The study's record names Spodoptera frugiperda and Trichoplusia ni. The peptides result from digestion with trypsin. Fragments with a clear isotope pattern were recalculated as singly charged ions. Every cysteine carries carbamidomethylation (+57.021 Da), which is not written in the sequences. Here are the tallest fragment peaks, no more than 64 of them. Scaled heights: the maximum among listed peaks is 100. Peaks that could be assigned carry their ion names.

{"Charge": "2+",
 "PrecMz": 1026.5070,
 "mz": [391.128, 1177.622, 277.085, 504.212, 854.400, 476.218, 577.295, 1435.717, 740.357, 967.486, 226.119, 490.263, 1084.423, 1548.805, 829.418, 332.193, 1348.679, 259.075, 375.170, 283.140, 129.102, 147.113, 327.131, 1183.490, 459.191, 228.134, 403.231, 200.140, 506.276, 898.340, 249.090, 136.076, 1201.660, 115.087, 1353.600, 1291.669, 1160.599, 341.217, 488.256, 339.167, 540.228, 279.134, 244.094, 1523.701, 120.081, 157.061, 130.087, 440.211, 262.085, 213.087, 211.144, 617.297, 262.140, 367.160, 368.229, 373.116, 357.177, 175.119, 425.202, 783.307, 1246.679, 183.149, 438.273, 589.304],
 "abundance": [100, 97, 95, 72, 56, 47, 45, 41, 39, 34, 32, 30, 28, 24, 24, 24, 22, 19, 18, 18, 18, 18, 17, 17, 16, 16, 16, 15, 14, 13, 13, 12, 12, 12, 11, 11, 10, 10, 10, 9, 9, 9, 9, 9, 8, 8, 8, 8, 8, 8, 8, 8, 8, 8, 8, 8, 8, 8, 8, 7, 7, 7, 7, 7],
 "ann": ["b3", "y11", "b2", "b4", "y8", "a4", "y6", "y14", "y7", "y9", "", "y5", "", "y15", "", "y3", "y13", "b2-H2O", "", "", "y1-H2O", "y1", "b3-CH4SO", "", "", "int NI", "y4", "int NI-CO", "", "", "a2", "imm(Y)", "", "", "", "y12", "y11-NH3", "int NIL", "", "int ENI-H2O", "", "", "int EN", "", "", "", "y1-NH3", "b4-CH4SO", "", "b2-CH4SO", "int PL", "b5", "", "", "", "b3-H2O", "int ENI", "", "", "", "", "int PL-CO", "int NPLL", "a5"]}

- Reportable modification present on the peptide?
  Yes, this peptide has oxidation on M1.

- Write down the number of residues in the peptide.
  Number of residues: 19.

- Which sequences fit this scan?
  M[Oxidation]ENILSGNPLLNYSSAGQK - 99%

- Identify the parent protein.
  Protein CWC15 homolog (LOC126910826, A0A2H1WH32, Spodoptera frugiperda), residues 150 to 168.

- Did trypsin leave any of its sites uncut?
  Missed cleavages: none.

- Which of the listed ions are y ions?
  y1, y3, y4, y5, y6, y7, y8, y9, y11, y12, y13, y14 and y15.

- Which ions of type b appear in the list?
  b2, b3, b4 and b5.